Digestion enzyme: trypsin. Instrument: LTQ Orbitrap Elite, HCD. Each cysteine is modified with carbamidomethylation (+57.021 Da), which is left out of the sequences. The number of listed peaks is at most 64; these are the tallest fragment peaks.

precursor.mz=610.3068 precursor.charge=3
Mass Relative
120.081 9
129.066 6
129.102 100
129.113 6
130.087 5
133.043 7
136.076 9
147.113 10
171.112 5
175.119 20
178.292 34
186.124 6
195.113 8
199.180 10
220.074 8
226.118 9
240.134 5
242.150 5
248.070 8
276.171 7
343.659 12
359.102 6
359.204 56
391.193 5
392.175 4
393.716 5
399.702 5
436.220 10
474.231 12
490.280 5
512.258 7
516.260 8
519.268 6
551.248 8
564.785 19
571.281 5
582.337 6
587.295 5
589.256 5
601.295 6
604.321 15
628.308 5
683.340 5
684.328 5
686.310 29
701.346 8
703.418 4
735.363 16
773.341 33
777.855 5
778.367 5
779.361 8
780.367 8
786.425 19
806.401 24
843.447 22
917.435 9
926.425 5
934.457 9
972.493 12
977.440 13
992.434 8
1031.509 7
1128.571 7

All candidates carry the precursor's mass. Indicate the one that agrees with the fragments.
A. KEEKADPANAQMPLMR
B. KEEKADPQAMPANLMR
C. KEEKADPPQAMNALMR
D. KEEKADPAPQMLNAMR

The answer is C. Ion matches (b and y): 7 for A, 8 for B, 13 for C and 9 for D.

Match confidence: 99%
Ion assignments: 175.119 y(1)+, 490.280 y(4)+, 604.321 y(5)+, 735.363 y(6)+, 806.401 y(7)+, 934.457 y(8)+, 1031.509 y(9)+, 516.260 y(9)++, 1128.571 y(10)+, 564.785 y(10)++, 701.346 b(6)+, 399.702 b(7)++, 512.258 b(9)++, 587.295 y(5)-NH3+, 917.435 y(8)-NH3+, 240.134 b(2)-H2O+, 683.340 b(6)-H2O+, 391.193 b(7)-NH3++, 129.113 imm R